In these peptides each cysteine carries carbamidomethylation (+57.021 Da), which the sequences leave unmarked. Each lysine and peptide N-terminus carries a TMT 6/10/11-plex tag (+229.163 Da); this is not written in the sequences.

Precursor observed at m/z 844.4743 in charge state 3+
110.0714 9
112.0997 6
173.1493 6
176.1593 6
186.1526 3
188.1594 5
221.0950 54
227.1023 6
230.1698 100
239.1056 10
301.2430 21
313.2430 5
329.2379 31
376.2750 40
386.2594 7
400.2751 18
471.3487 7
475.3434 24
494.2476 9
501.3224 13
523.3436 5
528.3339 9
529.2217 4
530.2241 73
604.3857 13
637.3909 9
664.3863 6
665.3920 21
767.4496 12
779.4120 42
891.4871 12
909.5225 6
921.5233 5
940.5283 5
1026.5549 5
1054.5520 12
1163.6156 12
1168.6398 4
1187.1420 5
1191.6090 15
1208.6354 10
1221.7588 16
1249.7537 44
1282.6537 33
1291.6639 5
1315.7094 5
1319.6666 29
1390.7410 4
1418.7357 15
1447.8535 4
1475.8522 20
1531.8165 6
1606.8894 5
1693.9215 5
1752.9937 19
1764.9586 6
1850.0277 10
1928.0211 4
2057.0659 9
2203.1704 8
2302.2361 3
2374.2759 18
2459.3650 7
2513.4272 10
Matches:
1. VATYDLKPEMSAYEVK, 99%
Modified residues: only the fixed ones | Formula: C107[13C]12H190N21[15N]3O33S | Cleavages seen: 13 of 15 | Protein: 2,3-bisphosphoglycerate-independent phosphoglycerate mutase (gpmI, P64269) | Protein's organism: Staphylococcus aureus | Order taken from the database: L6-K7, P8-E9
Marked peaks:
  230.1698 intact tag
  1249.7537 b(7)
  779.4120 b(5)
  376.2750 y(1)
  1282.6537 y(9)
  329.2379 b(1)
  475.3434 y(2)
  301.2430 a(1)
  665.3920 b(8)-NH3++
  1475.8522 b(9)
  1752.9937 y(11)
  400.2751 b(2)
  1221.7588 a(7)
  604.3857 y(3)
  501.3224 b(3)
  767.4496 y(4)
  2057.0659 b(14)
  2203.1704 y(15)
  471.3487 internal-LK
  1764.9586 b(12)
  664.3863 b(4)
  227.1023 internal-PE
  1606.8894 b(10)
  1693.9215 b(11)
  1928.0211 b(13)
  1447.8535 a(9)

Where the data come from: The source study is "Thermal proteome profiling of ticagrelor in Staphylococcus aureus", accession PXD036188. Biological source: Staphylococcus aureus. The sample: tmt mix: ticagrelor doses and temperatures (2D thermal proteome profiling). Protease used: trypsin. Analysis was carried out on Q Exactive.